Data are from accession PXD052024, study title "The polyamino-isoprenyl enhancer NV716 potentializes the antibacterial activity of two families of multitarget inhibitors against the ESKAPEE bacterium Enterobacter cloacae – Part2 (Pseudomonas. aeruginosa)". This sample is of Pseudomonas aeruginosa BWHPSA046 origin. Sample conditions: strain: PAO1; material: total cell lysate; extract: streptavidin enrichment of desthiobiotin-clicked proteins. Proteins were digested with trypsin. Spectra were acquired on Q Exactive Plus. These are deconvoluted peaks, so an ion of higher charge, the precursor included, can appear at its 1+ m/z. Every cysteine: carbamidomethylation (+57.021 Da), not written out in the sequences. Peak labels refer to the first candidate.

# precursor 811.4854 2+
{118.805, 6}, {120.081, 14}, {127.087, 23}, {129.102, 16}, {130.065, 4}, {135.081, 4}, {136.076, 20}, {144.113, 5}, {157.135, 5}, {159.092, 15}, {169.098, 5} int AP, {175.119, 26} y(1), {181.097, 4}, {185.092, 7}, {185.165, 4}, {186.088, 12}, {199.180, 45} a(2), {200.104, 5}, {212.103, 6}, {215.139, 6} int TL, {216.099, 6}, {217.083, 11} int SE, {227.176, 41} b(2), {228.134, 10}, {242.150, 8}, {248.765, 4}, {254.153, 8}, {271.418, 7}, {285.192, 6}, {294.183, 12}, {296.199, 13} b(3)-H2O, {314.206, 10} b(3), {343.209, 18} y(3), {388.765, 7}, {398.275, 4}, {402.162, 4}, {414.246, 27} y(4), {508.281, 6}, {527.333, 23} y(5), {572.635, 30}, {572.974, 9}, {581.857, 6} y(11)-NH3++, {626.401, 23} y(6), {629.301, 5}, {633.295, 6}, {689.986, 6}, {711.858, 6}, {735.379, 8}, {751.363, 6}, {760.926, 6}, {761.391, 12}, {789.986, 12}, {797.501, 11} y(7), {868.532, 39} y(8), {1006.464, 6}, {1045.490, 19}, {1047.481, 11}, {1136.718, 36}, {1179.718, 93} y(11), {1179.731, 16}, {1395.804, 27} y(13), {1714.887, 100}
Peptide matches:
  ILSEPTLAK(carb)VIAPAR (confidence 90%)
Mass error: -0.0 ppm
Explained intensity: 45%
Neutral mass: 1620.956 Da